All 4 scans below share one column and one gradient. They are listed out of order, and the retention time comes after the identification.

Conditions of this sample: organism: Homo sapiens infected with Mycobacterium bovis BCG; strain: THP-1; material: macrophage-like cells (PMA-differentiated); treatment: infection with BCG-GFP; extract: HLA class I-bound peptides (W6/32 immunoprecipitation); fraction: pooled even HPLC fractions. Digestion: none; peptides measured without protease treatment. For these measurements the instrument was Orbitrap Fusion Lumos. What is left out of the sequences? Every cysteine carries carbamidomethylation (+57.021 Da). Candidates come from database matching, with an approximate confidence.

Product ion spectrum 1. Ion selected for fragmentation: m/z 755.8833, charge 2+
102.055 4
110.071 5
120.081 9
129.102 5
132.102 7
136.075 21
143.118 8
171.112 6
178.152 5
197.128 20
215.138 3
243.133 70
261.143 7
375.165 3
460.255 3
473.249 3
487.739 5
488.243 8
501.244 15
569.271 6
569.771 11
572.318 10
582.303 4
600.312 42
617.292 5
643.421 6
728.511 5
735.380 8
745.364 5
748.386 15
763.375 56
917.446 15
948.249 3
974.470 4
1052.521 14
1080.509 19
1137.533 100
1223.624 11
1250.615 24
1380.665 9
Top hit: YSIHVYPGYGIEI 99%
Peak assignments: 132.102 y1, 261.143 y2, 748.386 y7, 501.244 b4, 600.312 b5, 763.375 b6, 917.446 b8, 1080.509 b9, 1137.533 b10, 569.271 b10(2+), 1250.615 b11, 243.133 y2-H2O, 582.303 b5-H2O, 745.364 b6-H2O, 473.249 a4, 572.318 a5, 735.380 a6, 1052.521 a9, 143.118 int. GI-CO, 171.112 int. GI, 375.165 int. PGYG, 617.292 int. PGYGIE, 102.055 imm. E, 110.071 imm. H, 136.075 imm. Y
Retention time: 80.8 min

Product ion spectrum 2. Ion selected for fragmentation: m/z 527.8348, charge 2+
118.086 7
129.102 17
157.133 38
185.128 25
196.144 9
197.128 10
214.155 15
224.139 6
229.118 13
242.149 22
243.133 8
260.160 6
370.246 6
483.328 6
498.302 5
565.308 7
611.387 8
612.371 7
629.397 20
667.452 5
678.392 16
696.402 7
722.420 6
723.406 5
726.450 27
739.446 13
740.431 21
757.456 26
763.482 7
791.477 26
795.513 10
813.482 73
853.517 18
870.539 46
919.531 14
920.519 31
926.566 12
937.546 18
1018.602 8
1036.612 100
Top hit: ALLQKLQQL 99%
Peak assignments: 260.160 y2, 629.397 y5, 757.456 y6, 870.539 y7, 185.128 b2, 667.452 b6, 795.513 b7, 242.149 y2-H2O, 243.133 y2-NH3, 612.371 y5-NH3, 740.431 y6-NH3, 853.517 y7-NH3, 157.133 a2, 370.246 int. LQK, 483.328 int. LLQK, 498.302 int. QKLQ
Retention time: 63.7 min

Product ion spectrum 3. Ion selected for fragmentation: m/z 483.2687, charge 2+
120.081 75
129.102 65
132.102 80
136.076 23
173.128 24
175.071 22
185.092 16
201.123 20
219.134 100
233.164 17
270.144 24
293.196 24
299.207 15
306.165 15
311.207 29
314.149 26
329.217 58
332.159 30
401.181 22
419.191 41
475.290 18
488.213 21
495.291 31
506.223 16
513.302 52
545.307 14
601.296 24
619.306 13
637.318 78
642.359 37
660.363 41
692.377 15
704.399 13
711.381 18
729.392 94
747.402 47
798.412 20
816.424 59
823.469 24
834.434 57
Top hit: KSIPSFSSL 99%
Peak assignments: 132.102 y1, 219.134 y2, 306.165 y3, 637.318 y6, 329.217 b3, 513.302 b5, 747.402 b7, 834.434 b8, 201.123 y2-H2O, 619.306 y6-H2O, 311.207 b3-H2O, 495.291 b5-H2O, 642.359 b6-H2O, 729.392 b7-H2O, 816.424 b8-H2O, 175.071 int. SS, 185.092 int. PS, 314.149 int. PSF-H2O, 332.159 int. PSF, 419.191 int. PSFS, 506.223 int. PSFSS, 120.081 imm. F
Retention time: 57.6 min

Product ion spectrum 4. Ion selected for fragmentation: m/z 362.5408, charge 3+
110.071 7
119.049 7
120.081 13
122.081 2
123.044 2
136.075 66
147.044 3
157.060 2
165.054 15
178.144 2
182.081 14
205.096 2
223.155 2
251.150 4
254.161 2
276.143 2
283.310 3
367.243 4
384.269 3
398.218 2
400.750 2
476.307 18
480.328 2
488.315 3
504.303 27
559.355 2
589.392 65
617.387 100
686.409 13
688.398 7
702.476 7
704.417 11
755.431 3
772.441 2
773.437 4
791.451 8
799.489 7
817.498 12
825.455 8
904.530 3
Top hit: LPRLHISSY 95%
Peak assignments: 182.081 y1, 367.243 b3, 480.328 b4, 617.387 b5, 817.498 b7, 904.530 b8, 799.489 b7-H2O, 589.392 a5, 223.155 int. LH-CO, 251.150 int. LH, 254.161 int. PR, 504.303 int. PRLH, 704.417 int. PRLHIS, 110.071 imm. H, 136.075 imm. Y
Retention time: 48.9 min